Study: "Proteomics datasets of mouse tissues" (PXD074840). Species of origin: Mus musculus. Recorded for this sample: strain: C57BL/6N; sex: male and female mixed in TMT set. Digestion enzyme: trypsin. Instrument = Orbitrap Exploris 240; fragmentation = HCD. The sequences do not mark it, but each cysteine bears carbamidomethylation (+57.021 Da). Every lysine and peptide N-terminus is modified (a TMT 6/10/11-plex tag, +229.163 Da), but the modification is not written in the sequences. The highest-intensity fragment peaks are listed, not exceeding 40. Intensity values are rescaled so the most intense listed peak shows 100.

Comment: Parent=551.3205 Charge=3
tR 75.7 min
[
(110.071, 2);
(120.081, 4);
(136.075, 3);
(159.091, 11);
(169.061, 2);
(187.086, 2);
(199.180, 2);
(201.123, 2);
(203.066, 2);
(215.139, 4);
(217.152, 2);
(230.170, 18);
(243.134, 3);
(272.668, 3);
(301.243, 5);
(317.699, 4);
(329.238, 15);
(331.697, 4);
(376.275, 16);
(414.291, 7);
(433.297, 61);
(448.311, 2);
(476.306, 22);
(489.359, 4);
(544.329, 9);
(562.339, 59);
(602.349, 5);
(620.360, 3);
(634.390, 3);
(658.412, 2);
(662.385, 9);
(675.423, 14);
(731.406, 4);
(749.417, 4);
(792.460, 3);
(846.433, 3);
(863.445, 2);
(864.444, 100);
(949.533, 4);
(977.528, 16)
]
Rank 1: VFWSDLLEGK 99%
Modifications: only the fixed ones; Elemental formula: C73[13C]8H124N14[15N]2O20; Precursor error: +0.6 ppm; Bond coverage: 9 of 9; Organism: Mus musculus; Measured neutral mass: 1650.940 Da
Peak labels: 120.081 [F immonium], 159.091 [W immonium], 203.066 [int(SD)], 215.139 [int(LE-CO)], 217.152 [y2(2+)], 230.170 [cleaved tag], 243.134 [int(LE)], 272.668 [y3-H2O(2+)], 301.243 [a1], 329.238 [b1], 376.275 [y1], 433.297 [y2], 448.311 [a2], 476.306 [b2], 544.329 [y3-H2O], 562.339 [y3], 634.390 [a3], 662.385 [b3], 675.423 [y4], 731.406 [b4-H2O], 749.417 [b4], 846.433 [b5-H2O], 864.444 [b5], 949.533 [a6], 977.528 [b6]